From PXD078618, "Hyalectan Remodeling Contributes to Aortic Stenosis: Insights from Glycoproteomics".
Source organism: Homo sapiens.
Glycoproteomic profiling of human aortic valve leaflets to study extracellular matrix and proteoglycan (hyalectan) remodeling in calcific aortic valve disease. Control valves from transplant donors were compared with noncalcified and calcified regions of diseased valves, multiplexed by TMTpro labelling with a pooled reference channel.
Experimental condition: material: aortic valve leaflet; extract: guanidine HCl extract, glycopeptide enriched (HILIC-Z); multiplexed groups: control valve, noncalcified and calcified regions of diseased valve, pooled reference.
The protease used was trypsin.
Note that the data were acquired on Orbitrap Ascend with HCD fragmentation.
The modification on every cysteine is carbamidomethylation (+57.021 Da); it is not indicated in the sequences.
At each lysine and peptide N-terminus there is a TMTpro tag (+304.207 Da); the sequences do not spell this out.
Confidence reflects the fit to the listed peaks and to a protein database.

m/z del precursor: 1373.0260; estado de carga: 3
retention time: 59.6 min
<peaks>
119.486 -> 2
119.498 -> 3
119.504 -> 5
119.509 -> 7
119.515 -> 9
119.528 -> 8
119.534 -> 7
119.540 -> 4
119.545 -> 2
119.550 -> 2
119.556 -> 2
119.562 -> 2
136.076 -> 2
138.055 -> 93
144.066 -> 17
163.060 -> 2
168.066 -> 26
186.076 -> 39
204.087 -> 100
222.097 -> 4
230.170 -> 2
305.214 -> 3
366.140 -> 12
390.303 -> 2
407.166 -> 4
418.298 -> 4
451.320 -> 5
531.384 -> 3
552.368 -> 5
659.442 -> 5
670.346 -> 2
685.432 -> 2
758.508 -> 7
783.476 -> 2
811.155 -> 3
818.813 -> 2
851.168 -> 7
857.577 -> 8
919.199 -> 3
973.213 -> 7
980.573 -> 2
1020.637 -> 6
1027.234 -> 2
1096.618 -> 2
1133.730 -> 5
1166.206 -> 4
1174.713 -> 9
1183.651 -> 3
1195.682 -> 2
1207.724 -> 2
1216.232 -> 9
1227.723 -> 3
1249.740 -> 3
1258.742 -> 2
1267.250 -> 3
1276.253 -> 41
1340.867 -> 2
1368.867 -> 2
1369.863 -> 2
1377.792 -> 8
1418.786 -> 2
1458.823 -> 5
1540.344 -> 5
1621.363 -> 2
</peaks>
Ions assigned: none
Candidates, best first: no peptide assigned
Observed mass: 4116.056 Da